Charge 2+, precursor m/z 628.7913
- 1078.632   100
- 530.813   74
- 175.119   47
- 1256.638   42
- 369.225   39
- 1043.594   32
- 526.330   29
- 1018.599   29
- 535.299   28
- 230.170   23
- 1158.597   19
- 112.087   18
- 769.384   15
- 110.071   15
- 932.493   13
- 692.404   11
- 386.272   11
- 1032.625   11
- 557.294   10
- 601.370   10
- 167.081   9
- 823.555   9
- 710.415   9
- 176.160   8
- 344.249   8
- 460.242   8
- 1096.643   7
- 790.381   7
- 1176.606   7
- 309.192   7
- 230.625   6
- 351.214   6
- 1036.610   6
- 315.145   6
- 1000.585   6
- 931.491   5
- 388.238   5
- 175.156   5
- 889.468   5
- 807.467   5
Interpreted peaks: 175.119 (y1+) | 369.225 (y3+) | 386.272 (b1+) | 351.214 (y3-H2O+) | 535.299 (y5-H3PO4+) | 526.330 (b3-H3PO4+) | 790.381 (b5-H3PO4+) | 112.087 (R-NH3 immonium) | 230.170 (cleaved tag)
Proposed peptides:
#1 [TMT6plex]-RAS[Phospho]PS[Phospho]PPR [almost certain, 99%]
Modified residues: a TMT 6/10/11-plex tag on the N-terminus, phosphorylation on S3 and phosphorylation on S5 | Precursor mass error: +0.2 ppm | Cleavages seen: 3 of 7 | Protein: Zinc finger protein 318 (ZNF318, Q5VUA4) | Protein's organism: Homo sapiens | Neutral mass: 1255.568 Da

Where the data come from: Sample origin: Homo sapiens. The sample: strain: SPC2 induced pluripotent stem cell line; material: iPSC-derived alveolar epithelial type 2 cells; time: day 113 of differentiation; medium: CK+DCI medium, 3D Matrigel alveolospheres. Enzyme used for proteolysis: trypsin. Mass spectrometer used: Q Exactive HF-X. The software merged each recognised isotope cluster into one peak at charge 1.